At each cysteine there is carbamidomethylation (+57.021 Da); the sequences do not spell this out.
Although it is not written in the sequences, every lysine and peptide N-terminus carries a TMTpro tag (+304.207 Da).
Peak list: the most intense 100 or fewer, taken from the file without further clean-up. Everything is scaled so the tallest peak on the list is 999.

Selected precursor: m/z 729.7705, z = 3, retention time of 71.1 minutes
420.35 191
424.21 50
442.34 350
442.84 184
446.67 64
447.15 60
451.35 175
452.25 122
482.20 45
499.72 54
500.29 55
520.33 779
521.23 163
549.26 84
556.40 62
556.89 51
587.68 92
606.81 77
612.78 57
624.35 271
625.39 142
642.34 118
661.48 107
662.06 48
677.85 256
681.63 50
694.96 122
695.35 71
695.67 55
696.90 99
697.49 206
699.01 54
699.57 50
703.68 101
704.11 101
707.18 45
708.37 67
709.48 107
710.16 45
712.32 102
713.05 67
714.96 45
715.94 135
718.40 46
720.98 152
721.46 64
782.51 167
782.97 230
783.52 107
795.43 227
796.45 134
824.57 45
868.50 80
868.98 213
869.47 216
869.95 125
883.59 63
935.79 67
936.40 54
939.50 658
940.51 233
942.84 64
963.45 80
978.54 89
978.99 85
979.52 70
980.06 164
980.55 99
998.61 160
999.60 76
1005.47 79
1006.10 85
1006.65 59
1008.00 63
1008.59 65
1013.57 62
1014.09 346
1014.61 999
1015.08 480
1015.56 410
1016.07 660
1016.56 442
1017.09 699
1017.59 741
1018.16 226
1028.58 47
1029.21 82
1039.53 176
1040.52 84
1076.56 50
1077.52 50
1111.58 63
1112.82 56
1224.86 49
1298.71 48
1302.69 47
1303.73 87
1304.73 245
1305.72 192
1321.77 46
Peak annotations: 451.35 y1 +K, 883.59 y2 +K, 442.34 y2^2+, 998.61 y3 +D, 1224.86 y5 +LL, 696.90 y7^2+ +PA, 782.97 y9^2+ +GN, 868.50 y11^2+ +GD, 624.35 b3 +FGD, 795.43 b5 +GN, 963.45 b7 +PA, 1076.56 b8 +L, 1304.73 b10 +LD, 869.47 b11^2+ +K, 625.39 b3 M+1, 796.45 b5 M+1, 999.60 y3 M+1, 1305.72 b10 M+1
Putative peptide: FGDGNPALLDKK, probability 90%
Modifications: only the fixed ones; Chemical formula: C81[13C]21H166N18[15N]6O27; Calculated monoisotopic mass: 2186.2881 Da; Precursor mass error: +0.7 ppm; Intensity explained: 18%; Backbone bonds with an ion: 8 of 11; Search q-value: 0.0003; Protein match: Oligopeptide ABC transporter, periplasmic oligopeptide-binding protein OppA (KY5_5861c, A0A291QGP2); Protein positions: 324-335; Precursor neutral mass: 2186.290 Da; Residues whose order the peaks leave open: G2-D3, G4-N5, P6-A7

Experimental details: The biological source of the sample is Streptomyces formicae. Conditions of this sample: material: whole-cell biomass; medium: SFM agar; time: 5 days growth. Proteins were proteolysed with trypsin. The mass spectrometer used was Orbitrap Eclipse, with CID as the fragmentation method. Fragment masses are of low resolution, good to about 0.5 m/z.